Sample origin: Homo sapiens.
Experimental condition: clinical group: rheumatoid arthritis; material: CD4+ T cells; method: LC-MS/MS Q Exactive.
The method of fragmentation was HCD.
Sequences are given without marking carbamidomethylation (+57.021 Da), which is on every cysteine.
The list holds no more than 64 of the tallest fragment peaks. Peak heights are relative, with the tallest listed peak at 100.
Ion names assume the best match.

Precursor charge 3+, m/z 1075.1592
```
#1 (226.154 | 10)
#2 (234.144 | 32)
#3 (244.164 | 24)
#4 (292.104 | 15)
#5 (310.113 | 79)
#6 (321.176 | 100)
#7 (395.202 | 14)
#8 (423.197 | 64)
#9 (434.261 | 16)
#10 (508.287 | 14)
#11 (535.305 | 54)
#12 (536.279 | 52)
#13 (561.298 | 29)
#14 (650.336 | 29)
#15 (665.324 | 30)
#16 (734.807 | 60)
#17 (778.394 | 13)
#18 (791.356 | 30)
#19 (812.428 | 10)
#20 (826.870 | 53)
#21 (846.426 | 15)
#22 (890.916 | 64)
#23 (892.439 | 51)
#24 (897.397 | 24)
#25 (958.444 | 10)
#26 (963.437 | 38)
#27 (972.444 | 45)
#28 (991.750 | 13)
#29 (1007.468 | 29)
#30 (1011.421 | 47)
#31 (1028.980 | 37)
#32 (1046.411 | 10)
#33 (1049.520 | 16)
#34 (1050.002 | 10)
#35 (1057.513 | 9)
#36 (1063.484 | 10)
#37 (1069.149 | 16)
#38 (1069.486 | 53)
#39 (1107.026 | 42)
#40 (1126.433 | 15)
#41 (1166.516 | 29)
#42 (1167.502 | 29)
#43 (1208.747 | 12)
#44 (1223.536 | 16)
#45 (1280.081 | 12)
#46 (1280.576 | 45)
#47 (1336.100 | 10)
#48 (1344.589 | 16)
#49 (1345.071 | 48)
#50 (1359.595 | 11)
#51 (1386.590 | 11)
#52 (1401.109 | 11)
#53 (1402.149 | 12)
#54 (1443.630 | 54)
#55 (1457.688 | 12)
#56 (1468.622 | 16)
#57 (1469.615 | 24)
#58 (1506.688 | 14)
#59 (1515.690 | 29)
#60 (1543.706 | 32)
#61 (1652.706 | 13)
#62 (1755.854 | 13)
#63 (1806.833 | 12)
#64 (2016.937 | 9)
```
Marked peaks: 234.144 is y_2, 321.176 is y_3, 434.261 is y_4, 1007.468 is y_9, 1167.502 is y_10, 1280.576 is y_11, 1443.630 is y_12, 1755.854 is y_15, 1049.520 is y_18(2+), 1107.026 is y_19(2+), 1280.081 is y_22(2+), 1344.589 is y_23(2+), 1457.688 is y_25(2+), 1543.706 is y_27(2+), 310.113 is b_3, 423.197 is b_4, 536.279 is b_5, 665.324 is b_6, 1011.421 is b_9, 1126.433 is b_10, 1468.622 is b_13, 734.807 is b_13(2+), 791.356 is b_14(2+), 1652.706 is b_15, 826.870 is b_15(2+), 890.916 is b_16(2+), 972.444 is b_17(2+), 1028.980 is b_18(2+), 1336.100 is y_23-NH3(2+), 1506.688 is y_26-NH3(2+), 292.104 is b_3-H2O, 963.437 is b_17-H2O(2+), 1386.590 is b_24-H2O(2+), 395.202 is a_4, 508.287 is a_5, 1069.149 is precursor-H2O(3+), 1069.486 is precursor-NH3(3+), 1469.615 is b_13+i
Rank 1: HGDLLECADDRADLAKYICENQDSISSK 0.99
PTMs: only the fixed ones
Elemental formula: C132H211N39O51S2
Cleavages seen: 17 of 27
Taxon: Homo sapiens
Observed mass: 3222.456 Da
Residues whose order the peaks leave open: G2-D3, C7-D9, R11-D13, E20-S24, S27-K28